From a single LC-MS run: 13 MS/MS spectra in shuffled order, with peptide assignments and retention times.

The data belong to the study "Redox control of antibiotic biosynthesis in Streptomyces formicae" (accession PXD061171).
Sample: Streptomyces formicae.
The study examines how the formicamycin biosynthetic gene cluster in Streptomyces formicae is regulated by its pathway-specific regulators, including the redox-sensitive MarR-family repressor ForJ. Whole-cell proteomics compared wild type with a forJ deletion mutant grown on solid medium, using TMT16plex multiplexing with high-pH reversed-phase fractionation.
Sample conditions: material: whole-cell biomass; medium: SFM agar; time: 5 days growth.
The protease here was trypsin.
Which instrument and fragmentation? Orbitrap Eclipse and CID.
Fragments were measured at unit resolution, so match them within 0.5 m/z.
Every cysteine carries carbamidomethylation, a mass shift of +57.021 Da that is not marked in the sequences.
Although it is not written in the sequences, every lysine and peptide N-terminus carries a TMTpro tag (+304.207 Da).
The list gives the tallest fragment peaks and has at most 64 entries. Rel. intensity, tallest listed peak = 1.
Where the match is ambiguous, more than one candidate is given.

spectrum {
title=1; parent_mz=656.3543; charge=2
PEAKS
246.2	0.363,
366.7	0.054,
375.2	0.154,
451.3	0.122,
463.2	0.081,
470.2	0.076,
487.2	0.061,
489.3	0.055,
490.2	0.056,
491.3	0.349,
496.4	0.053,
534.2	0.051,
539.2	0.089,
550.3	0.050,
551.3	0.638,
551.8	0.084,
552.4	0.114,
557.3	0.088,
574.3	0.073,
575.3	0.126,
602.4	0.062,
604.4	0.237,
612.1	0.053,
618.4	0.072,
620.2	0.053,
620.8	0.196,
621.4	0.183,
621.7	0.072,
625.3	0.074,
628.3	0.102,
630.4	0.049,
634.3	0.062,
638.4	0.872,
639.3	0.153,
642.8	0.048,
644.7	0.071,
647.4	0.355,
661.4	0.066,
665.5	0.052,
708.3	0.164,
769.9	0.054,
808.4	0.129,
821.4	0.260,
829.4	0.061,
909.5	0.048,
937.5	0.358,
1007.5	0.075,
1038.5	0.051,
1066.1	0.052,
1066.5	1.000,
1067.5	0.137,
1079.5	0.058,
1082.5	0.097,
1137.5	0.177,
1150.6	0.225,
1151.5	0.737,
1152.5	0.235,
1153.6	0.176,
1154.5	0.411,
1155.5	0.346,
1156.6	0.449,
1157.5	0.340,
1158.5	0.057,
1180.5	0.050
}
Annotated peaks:
mz,ion
246.2,y2
375.2,y3
463.2,a1
487.2,y4-NH3
491.3,b1
604.4,b2
634.3,y5-NH3
647.4,precursor-H2O 2+
661.4,b3
708.3,y6
808.4,b4
821.4,y7
909.5,a5
937.5,b5
1066.5,b6
1067.5,b6 13C
1137.5,b7
Best hit: WLGFEEAR
ID confidence: 0.99
RT (min): 80.0

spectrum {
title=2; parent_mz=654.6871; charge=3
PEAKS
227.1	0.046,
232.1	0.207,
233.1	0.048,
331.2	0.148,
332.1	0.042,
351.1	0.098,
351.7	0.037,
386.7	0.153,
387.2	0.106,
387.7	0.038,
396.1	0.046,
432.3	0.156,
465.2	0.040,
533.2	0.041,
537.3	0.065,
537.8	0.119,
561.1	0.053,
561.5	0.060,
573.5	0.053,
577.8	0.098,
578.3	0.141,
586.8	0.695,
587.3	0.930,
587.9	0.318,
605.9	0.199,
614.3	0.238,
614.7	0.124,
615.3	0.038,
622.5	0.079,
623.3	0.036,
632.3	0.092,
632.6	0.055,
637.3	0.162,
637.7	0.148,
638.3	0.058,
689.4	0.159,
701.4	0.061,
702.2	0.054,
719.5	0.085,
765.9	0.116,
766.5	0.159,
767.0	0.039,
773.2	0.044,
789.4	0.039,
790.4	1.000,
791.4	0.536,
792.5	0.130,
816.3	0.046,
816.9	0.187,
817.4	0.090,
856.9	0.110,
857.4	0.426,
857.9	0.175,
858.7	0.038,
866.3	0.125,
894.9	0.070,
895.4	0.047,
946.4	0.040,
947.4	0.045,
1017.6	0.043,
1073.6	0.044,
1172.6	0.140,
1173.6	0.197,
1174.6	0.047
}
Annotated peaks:
mz,ion
232.1,y2
331.2,y3
432.3,y4
533.2,b2
537.3,b8 2+
577.8,b9-H2O 2+ or y11-H2O 2+
586.8,y11 2+ or b9 2+
614.3,b3-H2O or y12-NH3 2+
622.5,y12 2+
632.3,b3
637.3,b10 2+
689.4,y6
719.5,b4
765.9,b12 2+
790.4,y7 or b5
816.9,b13 2+
857.4,b14-H2O 2+
866.3,b14 2+
946.4,y9
1073.6,b8
1172.6,y11
Best hit: VEVSAPEGVTQETVGR
ID confidence: 0.99
RT (min): 58.8

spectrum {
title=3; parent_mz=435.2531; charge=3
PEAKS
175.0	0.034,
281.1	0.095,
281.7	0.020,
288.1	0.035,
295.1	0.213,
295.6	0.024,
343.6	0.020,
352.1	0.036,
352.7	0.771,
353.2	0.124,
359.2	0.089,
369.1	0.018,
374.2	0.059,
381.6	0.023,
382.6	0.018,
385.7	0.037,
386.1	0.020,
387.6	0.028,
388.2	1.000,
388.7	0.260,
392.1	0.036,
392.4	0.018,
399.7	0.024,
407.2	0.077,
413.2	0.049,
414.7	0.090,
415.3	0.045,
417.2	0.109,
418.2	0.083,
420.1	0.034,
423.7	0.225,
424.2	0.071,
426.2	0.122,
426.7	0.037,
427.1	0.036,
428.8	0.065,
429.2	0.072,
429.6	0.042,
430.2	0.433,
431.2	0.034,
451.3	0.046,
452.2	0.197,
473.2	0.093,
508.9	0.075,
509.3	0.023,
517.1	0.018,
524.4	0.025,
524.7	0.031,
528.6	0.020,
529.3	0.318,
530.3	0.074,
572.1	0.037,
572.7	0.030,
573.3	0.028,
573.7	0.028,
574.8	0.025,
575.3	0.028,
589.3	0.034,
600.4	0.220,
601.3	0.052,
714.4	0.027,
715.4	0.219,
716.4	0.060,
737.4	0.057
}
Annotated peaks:
mz,ion
288.1,y2
295.1,b2 2+
352.7,b3 2+
359.2,y3
388.2,b4 2+
426.7,y8 2+
430.2,y4
431.2,y4 13C
452.2,b1
473.2,b6 2+
529.3,y5
530.3,y5 13C
589.3,b2
600.4,y6
601.3,y6 13C
715.4,y7
716.4,y7 13C
Best hit: FHDAVAALR
ID confidence: 0.99
RT (min): 60.3

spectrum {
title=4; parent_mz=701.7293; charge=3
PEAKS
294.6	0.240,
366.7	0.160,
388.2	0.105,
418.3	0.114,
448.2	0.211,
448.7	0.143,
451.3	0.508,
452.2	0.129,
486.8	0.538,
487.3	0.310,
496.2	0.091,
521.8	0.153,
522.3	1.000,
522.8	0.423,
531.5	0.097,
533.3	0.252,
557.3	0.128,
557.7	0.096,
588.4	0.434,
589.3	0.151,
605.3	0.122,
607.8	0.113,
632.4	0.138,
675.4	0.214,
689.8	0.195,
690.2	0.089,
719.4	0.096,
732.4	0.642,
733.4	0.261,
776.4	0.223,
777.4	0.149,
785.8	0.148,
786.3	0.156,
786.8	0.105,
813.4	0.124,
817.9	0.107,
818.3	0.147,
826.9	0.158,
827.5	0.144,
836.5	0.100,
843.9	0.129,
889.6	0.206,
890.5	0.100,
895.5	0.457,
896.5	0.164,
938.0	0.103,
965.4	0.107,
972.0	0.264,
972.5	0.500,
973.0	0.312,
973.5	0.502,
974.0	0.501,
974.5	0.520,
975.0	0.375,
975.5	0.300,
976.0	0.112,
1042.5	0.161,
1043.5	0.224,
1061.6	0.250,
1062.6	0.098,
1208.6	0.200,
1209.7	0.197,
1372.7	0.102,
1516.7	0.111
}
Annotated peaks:
mz,ion
294.6,y2 2+
366.7,y4 2+
418.3,b1
448.2,y5 2+
451.3,y1
452.2,y1 13C
486.8,b7-H2O 2+
496.2,b7 2+
521.8,y6 2+
531.5,b8 2+
533.3,b2
557.3,y7 2+
588.4,y2
589.3,y2 13C
605.3,b9 2+
607.8,y8 2+
632.4,b3
675.4,y3
719.4,b4
732.4,y4
733.4,y4 13C
776.4,b5
786.3,y12 2+
817.9,b13-H2O 2+
826.9,b13 2+
843.9,y13 2+
889.6,b6
890.5,b6 13C
895.5,y5
896.5,y5 13C
972.5,b7-H2O
1042.5,y6
1061.6,b8
1062.6,b8 13C
1208.6,b9
Best hit: IDVSGLTAFYGSHK
ID confidence: 0.99
RT (min): 82.4

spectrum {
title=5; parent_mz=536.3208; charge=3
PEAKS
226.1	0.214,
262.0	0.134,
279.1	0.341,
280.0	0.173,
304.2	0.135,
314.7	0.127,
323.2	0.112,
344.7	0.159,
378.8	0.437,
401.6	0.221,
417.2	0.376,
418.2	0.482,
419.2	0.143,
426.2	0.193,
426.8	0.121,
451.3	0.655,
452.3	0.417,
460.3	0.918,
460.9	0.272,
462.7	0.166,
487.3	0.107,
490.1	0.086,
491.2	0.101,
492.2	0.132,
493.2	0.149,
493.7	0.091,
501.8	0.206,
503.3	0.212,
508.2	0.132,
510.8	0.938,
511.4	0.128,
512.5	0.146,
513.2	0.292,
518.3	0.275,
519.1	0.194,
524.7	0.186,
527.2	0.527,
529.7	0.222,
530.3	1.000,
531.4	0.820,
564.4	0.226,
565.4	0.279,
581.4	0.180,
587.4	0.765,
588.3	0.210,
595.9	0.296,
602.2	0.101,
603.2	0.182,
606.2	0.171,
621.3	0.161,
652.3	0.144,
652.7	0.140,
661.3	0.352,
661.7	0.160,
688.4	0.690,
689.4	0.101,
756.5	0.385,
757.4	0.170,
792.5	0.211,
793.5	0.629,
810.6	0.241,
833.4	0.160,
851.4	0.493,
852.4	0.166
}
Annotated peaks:
mz,ion
304.2,y2
344.7,y6 2+
417.2,y3
418.2,b1
419.2,b1 13C
426.2,y7 2+
451.3,b5-H2O 2+
460.3,b5 2+
510.8,b6 2+
530.3,y4
587.4,y5
588.3,y5 13C
688.4,y6
689.4,y6 13C
756.5,b4
757.4,b4 13C
851.4,y7
852.4,y7 13C
Best hit: LLPQYTGLIER
ID confidence: 0.99
RT (min): 84.3

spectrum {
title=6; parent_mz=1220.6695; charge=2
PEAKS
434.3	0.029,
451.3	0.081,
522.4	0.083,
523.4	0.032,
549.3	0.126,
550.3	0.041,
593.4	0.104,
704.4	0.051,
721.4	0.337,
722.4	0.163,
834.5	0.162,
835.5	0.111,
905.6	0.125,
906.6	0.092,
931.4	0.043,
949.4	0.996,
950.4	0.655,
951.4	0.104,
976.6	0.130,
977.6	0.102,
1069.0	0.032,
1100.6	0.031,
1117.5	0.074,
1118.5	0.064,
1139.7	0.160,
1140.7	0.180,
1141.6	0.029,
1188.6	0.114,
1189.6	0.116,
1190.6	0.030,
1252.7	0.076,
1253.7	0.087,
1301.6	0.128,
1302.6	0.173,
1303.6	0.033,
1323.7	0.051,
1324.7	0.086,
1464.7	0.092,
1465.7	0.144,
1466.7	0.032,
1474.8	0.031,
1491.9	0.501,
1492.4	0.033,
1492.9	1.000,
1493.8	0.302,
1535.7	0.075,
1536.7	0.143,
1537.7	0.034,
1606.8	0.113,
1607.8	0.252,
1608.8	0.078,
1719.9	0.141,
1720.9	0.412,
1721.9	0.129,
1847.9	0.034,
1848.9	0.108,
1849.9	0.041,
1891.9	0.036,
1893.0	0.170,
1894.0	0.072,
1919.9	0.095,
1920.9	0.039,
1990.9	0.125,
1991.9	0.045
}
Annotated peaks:
mz,ion
451.3,y1
522.4,y2
523.4,y2 13C
549.3,b2
550.3,b2 13C
593.4,y3
704.4,y4-NH3
721.4,b4 or y4
834.5,y5
835.5,y5 13C
905.6,y6
906.6,y6 13C
931.4,b6-H2O
949.4,b6
950.4,b6 13C
976.6,y7
977.6,y7 13C
1100.6,b8-NH3
1117.5,b8
1118.5,b8 13C
1139.7,y8
1188.6,b9
1252.7,y9
1301.6,b10
1323.7,y10
1464.7,b11
1474.8,y12-NH3
1491.9,y12
1535.7,b12
1606.8,b13 or y13
1719.9,b14 or y14
1847.9,b15
1891.9,y16
Best hit: EDGDLDPAALYAAIQAAK
ID confidence: 0.99
RT (min): 96.7

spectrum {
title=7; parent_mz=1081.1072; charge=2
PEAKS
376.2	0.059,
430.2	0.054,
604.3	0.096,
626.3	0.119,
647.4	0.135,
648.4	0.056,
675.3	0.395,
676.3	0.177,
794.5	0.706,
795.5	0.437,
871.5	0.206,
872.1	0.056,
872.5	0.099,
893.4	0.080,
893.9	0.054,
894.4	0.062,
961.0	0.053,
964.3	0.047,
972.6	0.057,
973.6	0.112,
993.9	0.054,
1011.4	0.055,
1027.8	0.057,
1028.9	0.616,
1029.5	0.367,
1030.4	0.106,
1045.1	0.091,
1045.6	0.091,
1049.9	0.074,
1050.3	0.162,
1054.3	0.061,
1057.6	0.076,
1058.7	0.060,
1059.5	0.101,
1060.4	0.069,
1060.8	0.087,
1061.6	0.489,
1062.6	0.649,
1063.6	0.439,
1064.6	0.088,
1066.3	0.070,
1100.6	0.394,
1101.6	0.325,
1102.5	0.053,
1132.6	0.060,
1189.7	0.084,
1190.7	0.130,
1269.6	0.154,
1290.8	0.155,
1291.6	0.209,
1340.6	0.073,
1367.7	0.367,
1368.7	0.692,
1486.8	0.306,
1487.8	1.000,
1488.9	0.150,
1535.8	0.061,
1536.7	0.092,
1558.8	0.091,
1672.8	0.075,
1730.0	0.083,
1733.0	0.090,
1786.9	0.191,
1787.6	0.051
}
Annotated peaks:
mz,ion
376.2,b1
430.2,y4
604.3,b5
626.3,y6
647.4,a6
675.3,b6
676.3,b6 13C
794.5,y8
795.5,y8 13C
871.5,b8
893.4,y9
972.6,b9
1029.5,b10
1030.4,b10 13C
1061.6,y11
1100.6,b11
1101.6,b11 13C
1132.6,y12
1189.7,y13
1290.8,y14
1367.7,b14
1486.8,y16
1535.8,b16
Best hit: AGGGGAPVTGAPAVPAPVPSAR
ID confidence: 0.99
RT (min): 60.6

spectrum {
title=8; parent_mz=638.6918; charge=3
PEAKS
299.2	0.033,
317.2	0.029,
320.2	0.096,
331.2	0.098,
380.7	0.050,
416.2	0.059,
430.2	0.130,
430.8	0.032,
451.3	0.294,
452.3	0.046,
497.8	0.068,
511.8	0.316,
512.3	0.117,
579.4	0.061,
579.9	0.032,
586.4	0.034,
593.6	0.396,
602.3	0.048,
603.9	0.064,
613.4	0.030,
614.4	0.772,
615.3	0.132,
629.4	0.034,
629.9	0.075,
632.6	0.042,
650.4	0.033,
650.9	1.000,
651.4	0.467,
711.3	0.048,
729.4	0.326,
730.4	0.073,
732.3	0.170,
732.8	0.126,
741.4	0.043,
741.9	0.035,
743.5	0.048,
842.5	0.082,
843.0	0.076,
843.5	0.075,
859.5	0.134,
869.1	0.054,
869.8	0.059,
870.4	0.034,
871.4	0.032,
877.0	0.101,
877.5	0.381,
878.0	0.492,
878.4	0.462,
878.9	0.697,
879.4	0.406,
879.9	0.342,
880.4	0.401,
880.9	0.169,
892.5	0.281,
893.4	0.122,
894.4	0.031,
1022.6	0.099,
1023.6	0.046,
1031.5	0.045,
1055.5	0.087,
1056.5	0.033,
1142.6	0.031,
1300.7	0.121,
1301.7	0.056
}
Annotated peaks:
mz,ion
331.2,b3 2+
380.7,b4 2+
430.2,b5 2+
451.3,y1
452.3,y1 13C
511.8,b6 2+
593.6,b7 2+
614.4,y2
615.3,y2 13C
650.9,b8 2+
729.4,y3
730.4,y3 13C
732.3,b9 2+
743.5,b4-NH3
842.5,b5-NH3
859.5,b5
892.5,y4
893.4,y4 13C
1022.6,b6
1023.6,b6 13C
1055.5,y5
1056.5,y5 13C
1300.7,b8
1301.7,b8 13C
Best hit: RAEVVYYDYK
ID confidence: 0.99
RT (min): 59.8

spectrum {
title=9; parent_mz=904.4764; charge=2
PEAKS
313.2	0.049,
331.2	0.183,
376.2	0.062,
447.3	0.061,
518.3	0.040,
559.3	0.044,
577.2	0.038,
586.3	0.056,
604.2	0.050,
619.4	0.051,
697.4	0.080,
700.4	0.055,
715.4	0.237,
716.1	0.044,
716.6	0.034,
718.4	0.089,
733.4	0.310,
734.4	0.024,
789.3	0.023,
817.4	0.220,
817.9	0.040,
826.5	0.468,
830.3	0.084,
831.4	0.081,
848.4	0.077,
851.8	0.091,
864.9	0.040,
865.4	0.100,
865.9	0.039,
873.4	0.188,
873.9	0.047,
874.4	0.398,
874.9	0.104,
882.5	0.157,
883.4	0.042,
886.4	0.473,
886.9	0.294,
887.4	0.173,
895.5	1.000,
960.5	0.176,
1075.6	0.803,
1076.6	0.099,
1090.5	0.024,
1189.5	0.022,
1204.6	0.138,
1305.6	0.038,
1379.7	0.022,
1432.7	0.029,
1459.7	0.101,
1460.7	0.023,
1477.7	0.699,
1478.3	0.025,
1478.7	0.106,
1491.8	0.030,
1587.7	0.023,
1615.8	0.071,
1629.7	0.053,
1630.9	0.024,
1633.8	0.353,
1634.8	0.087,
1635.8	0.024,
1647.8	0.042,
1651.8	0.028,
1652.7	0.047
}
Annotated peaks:
mz,ion
313.2,y2-H2O
331.2,y2
376.2,b1
447.3,b2
518.3,b3
604.2,y5
619.4,b4
700.4,b5-H2O
715.4,y6-H2O
718.4,b5
733.4,y6
734.4,y6 13C
817.4,b13 2+
830.3,y7-H2O
848.4,y7
895.5,precursor-H2O 2+
960.5,b7
1075.6,b8
1076.6,b8 13C
1090.5,y9
1189.5,y10
1204.6,b9
1305.6,b10
1432.7,y13
1459.7,b12-H2O
1477.7,b12
1615.8,b13-H2O
1633.8,b13
1634.8,b13 13C
Best hit: AAATVIEDETGDRR
ID confidence: 0.99
RT (min): 52.5

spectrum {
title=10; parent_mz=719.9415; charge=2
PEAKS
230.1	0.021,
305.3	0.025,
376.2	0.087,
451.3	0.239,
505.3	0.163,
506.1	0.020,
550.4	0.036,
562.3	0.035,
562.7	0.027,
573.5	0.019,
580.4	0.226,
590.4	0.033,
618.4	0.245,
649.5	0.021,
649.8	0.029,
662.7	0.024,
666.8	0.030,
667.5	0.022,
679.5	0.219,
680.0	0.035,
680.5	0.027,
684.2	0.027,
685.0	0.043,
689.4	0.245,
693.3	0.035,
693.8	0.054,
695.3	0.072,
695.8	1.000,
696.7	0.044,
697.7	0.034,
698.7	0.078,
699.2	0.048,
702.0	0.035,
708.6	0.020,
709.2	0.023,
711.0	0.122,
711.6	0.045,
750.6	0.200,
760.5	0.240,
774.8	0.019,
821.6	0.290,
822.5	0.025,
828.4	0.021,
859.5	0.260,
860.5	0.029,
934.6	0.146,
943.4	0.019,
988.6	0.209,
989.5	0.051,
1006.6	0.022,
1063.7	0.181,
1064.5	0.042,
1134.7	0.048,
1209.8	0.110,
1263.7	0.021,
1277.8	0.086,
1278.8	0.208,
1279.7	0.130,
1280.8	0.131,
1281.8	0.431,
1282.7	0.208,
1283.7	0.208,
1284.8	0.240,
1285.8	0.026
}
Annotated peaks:
mz,ion
376.2,b1
451.3,y1
505.3,b2
562.3,y2-H2O
580.4,y2
590.4,a3
618.4,b3
679.5,y3
689.4,b4
711.0,precursor-H2O 2+
750.6,y4
760.5,b5
821.6,y5
822.5,y5 13C
859.5,b6
860.5,b6 13C
934.6,y6
988.6,b7
989.5,b7 13C
1063.7,y7
Best hit: AEIAAVEK
ID confidence: 0.99
RT (min): 61.2

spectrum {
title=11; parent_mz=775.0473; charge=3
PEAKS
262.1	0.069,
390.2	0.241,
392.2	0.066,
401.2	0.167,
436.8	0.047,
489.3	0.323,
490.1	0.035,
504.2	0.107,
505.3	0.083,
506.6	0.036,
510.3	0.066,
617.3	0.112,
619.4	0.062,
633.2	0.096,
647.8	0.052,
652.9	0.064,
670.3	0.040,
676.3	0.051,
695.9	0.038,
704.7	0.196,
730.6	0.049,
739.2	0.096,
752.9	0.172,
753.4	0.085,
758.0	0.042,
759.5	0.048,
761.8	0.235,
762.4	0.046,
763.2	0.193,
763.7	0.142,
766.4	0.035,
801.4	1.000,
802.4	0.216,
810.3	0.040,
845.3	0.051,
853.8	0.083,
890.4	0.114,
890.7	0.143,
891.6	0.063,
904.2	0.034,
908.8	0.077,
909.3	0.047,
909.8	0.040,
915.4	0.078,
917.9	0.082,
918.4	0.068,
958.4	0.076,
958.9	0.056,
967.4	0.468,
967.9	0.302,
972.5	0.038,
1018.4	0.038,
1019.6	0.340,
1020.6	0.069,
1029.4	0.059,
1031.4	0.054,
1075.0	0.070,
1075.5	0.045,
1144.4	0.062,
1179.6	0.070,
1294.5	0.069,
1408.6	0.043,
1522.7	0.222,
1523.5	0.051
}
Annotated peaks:
mz,ion
262.1,y2
390.2,y3
392.2,b1
401.2,y7 2+
489.3,y4
490.1,y4 13C
617.3,y5
619.4,b3
647.8,b9 2+
652.9,y12 2+
695.9,b11-H2O 2+
704.7,b11 2+
752.9,b12-H2O 2+
759.5,b5-H2O
761.8,b12 2+
801.4,y7
802.4,y7 13C
810.3,b13 2+
853.8,b14 2+
890.7,b6
891.6,b6 13C
915.4,y8
917.9,b15 2+
967.4,b16 2+
972.5,y9
1019.6,b7
1020.6,b7 13C
1029.4,y10
1031.4,b17 2+
1075.0,b18 2+
1144.4,y11
1179.6,b8
1294.5,b9
1408.6,b11
1522.7,b12
1523.5,b12 13C
Best hit: SINGTLECDGGNPSQVQSR
ID confidence: 0.99
RT (min): 52.1

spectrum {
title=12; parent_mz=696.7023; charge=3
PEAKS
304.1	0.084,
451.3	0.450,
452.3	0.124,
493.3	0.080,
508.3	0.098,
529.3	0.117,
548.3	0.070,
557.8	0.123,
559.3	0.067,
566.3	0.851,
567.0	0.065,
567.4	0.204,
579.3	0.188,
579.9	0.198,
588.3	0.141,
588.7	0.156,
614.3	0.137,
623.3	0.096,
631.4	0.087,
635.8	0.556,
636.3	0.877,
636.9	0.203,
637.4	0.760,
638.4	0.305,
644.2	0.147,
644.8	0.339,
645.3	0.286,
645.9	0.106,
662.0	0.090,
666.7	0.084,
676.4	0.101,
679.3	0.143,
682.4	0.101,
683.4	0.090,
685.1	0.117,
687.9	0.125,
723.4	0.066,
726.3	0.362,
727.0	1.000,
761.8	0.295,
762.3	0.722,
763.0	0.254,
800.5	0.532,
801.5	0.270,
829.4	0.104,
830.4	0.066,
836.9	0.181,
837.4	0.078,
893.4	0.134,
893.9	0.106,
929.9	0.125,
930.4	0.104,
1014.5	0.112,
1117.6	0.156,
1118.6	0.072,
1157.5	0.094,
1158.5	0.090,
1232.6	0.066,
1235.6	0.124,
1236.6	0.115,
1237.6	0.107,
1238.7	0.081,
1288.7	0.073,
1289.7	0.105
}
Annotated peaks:
mz,ion
451.3,y1
452.3,y1 13C
548.3,y2-H2O
566.3,y2
579.3,b8-H2O 2+
588.7,b8 2+
635.8,b9-H2O 2+
644.8,b9 2+
682.4,b3
726.3,b10 2+
762.3,b11 2+
800.5,y4
801.5,y4 13C
829.4,b4
830.4,b4 13C
1288.7,b9
Best hit: VMFFGSDSLYADK
ID confidence: 0.99
RT (min): 92.8

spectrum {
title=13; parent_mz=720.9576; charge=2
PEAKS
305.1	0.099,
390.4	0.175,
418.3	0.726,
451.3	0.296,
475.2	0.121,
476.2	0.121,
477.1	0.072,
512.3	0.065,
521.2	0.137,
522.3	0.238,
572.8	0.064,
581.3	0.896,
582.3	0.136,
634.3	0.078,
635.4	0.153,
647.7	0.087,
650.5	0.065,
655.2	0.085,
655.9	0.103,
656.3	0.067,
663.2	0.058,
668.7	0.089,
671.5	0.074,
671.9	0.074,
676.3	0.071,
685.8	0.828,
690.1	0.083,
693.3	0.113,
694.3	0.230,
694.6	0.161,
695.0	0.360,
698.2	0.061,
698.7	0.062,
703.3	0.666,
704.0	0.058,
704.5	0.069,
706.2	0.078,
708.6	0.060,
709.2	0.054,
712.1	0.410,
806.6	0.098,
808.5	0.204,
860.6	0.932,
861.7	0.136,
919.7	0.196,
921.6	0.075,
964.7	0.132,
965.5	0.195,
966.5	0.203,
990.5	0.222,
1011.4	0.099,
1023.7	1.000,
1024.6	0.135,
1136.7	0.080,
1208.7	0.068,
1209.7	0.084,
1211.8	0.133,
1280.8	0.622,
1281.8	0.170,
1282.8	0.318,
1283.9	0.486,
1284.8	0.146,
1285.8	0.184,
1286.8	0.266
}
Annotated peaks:
mz,ion
390.4,a1
418.3,b1
451.3,y1
512.3,y6 2+
522.3,y2
581.3,b2
582.3,b2 13C
635.4,y3
650.5,a3
712.1,precursor-H2O 2+
806.6,b4
860.6,y5
861.7,y5 13C
919.7,b5
990.5,b6
1023.7,y6
1024.6,y6 13C
Best hit: IYPQLAK
ID confidence: 0.98
RT (min): 71.9